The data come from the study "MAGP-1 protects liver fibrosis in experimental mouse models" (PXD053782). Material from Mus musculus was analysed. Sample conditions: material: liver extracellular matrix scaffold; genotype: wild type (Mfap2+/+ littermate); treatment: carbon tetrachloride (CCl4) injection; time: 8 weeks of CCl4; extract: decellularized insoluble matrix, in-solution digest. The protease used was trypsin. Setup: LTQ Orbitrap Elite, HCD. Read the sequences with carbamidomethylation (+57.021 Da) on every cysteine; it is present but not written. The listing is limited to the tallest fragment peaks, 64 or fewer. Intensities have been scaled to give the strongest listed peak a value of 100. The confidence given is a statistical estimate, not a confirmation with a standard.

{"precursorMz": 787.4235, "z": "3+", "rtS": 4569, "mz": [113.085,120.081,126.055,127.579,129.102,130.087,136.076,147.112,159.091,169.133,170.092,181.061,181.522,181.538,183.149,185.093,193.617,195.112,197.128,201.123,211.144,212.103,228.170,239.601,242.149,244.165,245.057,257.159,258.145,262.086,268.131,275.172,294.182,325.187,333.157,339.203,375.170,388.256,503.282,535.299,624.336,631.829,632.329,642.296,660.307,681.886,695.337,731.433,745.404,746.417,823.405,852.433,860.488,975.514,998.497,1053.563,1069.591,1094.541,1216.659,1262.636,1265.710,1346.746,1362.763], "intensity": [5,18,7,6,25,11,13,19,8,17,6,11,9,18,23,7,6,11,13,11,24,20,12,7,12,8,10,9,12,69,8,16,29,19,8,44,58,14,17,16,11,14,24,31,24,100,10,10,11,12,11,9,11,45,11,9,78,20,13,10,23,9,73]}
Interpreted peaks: y(1) +K at 147.11, y(2) +Q at 275.17, y(3) +I at 388.26, y(4) +D at 503.28, y(5) +E at 632.33, y(6) +L at 745.40, y(9) +PNL at 1069.59, y(9)²⁺ at 535.30, y(11) +PV at 1265.71, y(12) +P at 1362.76, y(12)²⁺ at 681.89, b(2) +NM[+15.9949] at 262.09, b(3) +L at 375.17, b(6) +PST at 660.31, b(9) +PLQ at 998.50, y(1)-H2O at 129.10, y(1)-NH3 at 130.09, y(2)-H2O at 257.16, y(2)-NH3 at 258.15, b(2)-NH3 at 245.06, b(6)-H2O at 642.30, b(8)-H2O at 852.43, internal PV-CO at 169.13, internal LP-CO at 183.15, internal PS at 185.09, internal PP at 195.11, internal PV at 197.13, internal LP at 211.14, internal PN at 212.10, internal LQ at 242.15, internal PPV at 294.18, internal PNL at 325.19, internal PLQ at 339.20, internal PSTPLQ at 624.34
Hits:
  NM[+15.9949]LPSTPLQPPVPNLLEDIQK, 99%
Chemical formula: C105H174N26O33S; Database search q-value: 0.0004; Source protein: Protein transport protein Sec24A (Sec24a, Q3U2P1); Position in protein: 355-375